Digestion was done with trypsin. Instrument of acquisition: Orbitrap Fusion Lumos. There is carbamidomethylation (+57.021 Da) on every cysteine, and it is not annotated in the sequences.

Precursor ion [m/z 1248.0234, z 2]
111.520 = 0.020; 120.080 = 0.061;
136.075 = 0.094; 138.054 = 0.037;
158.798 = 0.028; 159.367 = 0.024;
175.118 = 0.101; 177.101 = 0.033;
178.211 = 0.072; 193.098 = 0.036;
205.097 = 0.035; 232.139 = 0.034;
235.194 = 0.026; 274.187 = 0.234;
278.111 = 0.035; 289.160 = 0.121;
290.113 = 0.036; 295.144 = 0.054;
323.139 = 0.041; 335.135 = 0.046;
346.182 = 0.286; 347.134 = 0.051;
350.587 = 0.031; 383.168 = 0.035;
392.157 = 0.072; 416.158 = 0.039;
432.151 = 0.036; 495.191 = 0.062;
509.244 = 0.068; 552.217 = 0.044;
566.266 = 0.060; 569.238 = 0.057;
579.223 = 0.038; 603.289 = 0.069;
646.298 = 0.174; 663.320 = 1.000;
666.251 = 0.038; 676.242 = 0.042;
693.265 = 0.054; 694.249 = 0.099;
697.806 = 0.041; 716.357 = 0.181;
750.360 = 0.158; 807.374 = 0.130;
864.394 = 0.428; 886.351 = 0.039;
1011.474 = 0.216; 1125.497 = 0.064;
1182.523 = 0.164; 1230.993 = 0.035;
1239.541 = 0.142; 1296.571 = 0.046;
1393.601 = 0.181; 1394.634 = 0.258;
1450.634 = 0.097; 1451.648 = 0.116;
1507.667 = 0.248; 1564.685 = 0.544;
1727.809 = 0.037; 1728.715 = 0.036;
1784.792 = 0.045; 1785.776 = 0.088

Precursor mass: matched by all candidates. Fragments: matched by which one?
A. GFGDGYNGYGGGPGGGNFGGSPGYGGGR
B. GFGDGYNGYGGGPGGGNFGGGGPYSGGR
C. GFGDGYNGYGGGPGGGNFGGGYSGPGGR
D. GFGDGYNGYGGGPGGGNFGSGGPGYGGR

A
A count of matched b and y ions gives 21 for A, 17 for B, 17 for C and 18 for D.

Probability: 99%
Ions assigned:
m/z 120.080: immonium F
m/z 136.075: immonium Y
m/z 175.118: y1+
m/z 177.101: a2+
m/z 205.097: b2+
m/z 232.139: y2+
m/z 278.111: int. YN
m/z 289.160: y3+
m/z 335.135: int. GYN
m/z 346.182: y4+
m/z 383.168: int. PGGGN
m/z 392.157: int. GYNG
m/z 416.158: b5-H2O+
m/z 509.244: y5+
m/z 566.266: y6+
m/z 579.223: b6-H2O+
m/z 646.298: y7-NH3+
m/z 663.320: y7+
m/z 693.265: b7-H2O+
m/z 694.249: b7-NH3+
m/z 750.360: y8+
m/z 807.374: y9+
m/z 864.394: y10+
m/z 1011.474: y11+
m/z 1125.497: y12+
m/z 1182.523: y13+
m/z 1239.541: y14+
m/z 1296.571: y15+
m/z 1393.601: y16+
m/z 1450.634: y17+
m/z 1451.648: y17+ isotope
m/z 1507.667: y18+
m/z 1564.685: y19+
m/z 1784.792: y21+